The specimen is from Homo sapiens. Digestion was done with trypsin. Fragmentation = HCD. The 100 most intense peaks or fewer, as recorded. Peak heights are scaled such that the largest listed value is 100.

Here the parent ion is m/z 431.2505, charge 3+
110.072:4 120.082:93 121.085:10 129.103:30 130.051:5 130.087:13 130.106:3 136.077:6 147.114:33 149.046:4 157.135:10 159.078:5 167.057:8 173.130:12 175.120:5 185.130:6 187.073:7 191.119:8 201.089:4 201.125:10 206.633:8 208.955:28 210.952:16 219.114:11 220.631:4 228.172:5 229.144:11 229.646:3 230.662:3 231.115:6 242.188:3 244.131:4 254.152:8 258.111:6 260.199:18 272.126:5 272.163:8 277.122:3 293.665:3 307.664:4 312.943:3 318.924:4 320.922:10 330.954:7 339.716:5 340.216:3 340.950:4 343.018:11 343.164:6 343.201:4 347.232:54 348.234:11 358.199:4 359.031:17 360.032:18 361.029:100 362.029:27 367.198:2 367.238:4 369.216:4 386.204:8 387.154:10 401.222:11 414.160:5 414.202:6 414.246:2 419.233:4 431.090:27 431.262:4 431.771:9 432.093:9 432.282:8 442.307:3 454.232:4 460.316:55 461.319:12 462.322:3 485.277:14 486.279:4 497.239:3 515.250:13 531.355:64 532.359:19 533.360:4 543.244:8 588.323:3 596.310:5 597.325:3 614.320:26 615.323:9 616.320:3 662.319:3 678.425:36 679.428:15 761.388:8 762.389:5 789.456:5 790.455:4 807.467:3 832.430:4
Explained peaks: 147.114 [y1]; 260.199 [y2]; 347.232 [y3]; 460.316 [y4]; 230.662 [y4^2]; 531.355 [y5]; 678.425 [y6]; 339.716 [y6^2]; 807.467 [y7]; 228.172 [b2]; 343.201 [b3]; 485.277 [b5]; 614.320 [b6]; 307.664 [b6^2]; 761.388 [b7]; 832.430 [b8]; 129.103 [y1-H2O]; 130.087 [y1-NH3]; 242.188 [y2-H2O]; 442.307 [y4-H2O]; 789.456 [y7-H2O]; 588.323 [y11-NH3^2]; 596.310 [b6-H2O]; 157.135 [int. AI-CO]; 159.078 [int. DA-CO]; 173.130 [int. IS-CO]; 185.130 [int. AI]; 187.073 [int. DA]; 191.119 [int. FA-CO]; 201.089 [int. AE]; 201.125 [int. IS]; 219.114 [int. FA]; 244.131 [int. KD]; 254.152 [int. AIS-H2O]; 258.111 [int. DAA]; 272.126 [int. AAE]; 272.163 [int. AIS]; 277.122 [int. EF]; 386.204 [int. KDAA]; 387.154 [int. DAAE]; 419.233 [int. FAIS]; 120.082 [imm F]; 121.085 [imm F 13C]; 130.106 [y1-H2O 13C]; 340.216 [y6^2 13C]; 348.234 [y3 13C]; 461.319 [y4 13C]; 462.322 [y4 13C2]; 486.279 [b5 13C]; 532.359 [y5 13C]; 533.360 [y5 13C2]; 615.323 [b6 13C]; 679.428 [y6 13C]; 762.389 [b7 13C]; 790.455 [y7-H2O 13C]
Matches: {"VKDAAEFAISIK": "confident, 99%"}
Mods: none; Elemental formula: C59H98N14O18; Share of listed intensity explained: 62%; Backbone bonds with an ion: 9 of 11; From protein: Proto-oncogene vav (VAV1, P15498); Protein positions: 699-710; Taxon: Homo sapiens; Residues the ladder does not order: V1-K2